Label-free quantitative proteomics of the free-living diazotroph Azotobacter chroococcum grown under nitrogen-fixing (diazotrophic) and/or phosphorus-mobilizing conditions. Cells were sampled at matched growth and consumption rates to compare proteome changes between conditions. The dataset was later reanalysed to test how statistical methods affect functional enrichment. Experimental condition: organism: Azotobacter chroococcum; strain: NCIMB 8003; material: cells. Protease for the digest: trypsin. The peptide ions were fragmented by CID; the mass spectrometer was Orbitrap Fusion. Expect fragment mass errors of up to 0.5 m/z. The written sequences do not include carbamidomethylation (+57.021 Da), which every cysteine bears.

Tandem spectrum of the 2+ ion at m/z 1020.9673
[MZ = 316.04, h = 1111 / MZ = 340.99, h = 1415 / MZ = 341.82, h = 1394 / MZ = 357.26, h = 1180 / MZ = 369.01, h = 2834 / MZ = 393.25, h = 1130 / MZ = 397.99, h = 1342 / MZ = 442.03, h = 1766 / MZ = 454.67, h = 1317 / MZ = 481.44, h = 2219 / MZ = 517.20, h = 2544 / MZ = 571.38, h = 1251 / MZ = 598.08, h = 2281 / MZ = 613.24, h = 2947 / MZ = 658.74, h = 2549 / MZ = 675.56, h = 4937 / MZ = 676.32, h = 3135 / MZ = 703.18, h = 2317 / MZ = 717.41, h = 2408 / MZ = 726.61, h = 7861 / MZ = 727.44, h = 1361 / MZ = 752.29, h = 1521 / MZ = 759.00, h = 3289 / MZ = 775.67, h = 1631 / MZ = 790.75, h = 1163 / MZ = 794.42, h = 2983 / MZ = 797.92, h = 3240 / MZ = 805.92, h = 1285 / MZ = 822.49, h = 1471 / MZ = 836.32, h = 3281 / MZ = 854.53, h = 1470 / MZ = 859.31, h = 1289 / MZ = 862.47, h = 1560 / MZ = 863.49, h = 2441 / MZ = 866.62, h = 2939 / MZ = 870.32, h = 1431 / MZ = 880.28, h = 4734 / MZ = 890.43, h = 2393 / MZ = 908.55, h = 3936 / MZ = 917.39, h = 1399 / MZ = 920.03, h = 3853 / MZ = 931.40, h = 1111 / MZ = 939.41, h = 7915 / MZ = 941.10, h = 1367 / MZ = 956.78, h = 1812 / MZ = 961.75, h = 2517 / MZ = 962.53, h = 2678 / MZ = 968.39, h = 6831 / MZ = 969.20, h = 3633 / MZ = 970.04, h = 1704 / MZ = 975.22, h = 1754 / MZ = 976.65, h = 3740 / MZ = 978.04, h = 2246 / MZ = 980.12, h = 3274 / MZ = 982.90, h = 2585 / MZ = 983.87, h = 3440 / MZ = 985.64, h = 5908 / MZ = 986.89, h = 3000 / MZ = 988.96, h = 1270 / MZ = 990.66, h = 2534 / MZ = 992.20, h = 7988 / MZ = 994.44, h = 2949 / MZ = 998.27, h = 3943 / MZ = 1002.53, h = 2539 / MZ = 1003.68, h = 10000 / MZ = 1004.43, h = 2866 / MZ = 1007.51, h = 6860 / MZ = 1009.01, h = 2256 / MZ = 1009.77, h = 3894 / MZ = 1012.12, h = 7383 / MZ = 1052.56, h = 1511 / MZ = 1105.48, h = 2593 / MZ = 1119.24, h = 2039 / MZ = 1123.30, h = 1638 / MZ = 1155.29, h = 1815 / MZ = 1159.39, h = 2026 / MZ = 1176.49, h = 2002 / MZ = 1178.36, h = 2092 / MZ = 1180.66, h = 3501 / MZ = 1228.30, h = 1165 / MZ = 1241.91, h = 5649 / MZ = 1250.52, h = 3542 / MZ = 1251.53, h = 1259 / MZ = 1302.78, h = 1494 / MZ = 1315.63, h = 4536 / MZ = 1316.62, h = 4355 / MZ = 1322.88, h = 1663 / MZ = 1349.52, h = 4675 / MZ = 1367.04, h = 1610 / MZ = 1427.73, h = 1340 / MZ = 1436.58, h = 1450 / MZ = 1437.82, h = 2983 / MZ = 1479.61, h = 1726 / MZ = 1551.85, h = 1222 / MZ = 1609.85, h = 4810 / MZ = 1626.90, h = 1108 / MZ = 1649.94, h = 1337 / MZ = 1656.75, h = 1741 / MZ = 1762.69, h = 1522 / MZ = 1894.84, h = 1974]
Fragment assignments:
357.26: y3-H2O
571.38: y5-NH3
675.56: y6
863.49: b7
956.78: y16²⁺
1012.12: precursor-H2O²⁺
1105.48: b9-H2O
1123.30: b9
1315.63: y11
1316.62: y11+i
1436.58: b12-NH3
1894.84: b16
Candidate: EGNDFYHEMKDSNVLDK - 0.99
Modified residues: none
Elemental formula: C87H129N23O32S
Theoretical neutral mass: 2039.8895 Da
Intensity explained: 13%
Bonds covered: 6 of 16